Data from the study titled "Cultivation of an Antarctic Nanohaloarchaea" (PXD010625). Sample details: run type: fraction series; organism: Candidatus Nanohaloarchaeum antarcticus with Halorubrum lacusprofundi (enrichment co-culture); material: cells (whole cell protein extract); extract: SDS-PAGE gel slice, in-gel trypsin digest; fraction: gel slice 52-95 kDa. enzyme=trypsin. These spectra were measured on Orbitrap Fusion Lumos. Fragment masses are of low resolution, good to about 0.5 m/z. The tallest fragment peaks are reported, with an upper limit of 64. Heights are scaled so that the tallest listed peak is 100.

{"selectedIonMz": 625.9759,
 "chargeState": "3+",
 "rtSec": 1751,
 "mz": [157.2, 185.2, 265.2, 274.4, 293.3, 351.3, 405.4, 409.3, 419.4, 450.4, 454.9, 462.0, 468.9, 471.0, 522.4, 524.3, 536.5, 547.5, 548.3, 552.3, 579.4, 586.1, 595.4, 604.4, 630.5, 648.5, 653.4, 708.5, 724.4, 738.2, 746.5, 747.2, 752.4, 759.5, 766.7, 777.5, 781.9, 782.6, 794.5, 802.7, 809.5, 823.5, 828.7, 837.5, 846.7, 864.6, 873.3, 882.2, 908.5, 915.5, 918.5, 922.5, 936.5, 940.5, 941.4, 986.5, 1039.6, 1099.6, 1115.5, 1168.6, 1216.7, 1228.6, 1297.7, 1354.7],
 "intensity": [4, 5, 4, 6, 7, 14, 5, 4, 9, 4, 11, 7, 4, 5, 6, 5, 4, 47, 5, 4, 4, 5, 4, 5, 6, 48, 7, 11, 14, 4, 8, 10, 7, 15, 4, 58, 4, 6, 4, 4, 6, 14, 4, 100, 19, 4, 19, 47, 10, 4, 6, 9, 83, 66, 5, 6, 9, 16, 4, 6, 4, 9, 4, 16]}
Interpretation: IAEAHGEEVYETPVGFK 0.99
Mods: none
Formula: C85H126N20O28
Calculated mass: 1874.9050 Da
Mass error: +0.4 ppm
Share of listed intensity explained: 80%
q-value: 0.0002
Matched peaks: 351.3 -> y3 | 450.4 -> y4 | 547.5 -> y5 | 274.4 -> y5(2+) | 648.5 -> y6 | 777.5 -> y7 | 940.5 -> y8 | 471.0 -> y8(2+) | 1039.6 -> y9 | 1168.6 -> y10 | 1297.7 -> y11 | 1354.7 -> y12 | 746.5 -> y13(2+) | 781.9 -> y14(2+) | 846.7 -> y15(2+) | 882.2 -> y16(2+) | 185.2 -> b2 | 522.4 -> b5 | 579.4 -> b6 | 708.5 -> b7 | 837.5 -> b8 | 419.4 -> b8(2+) | 936.5 -> b9 | 468.9 -> b9(2+) | 1099.6 -> b10 | 1228.6 -> b11 | 630.5 -> y6-18 | 759.5 -> y7-18 | 922.5 -> y8-18 | 873.3 -> y16-18(2+) | 918.5 -> b9-18 | 157.2 -> a2 | 908.5 -> a9 | 548.3 -> y5 iso1 | 941.4 -> y8 iso1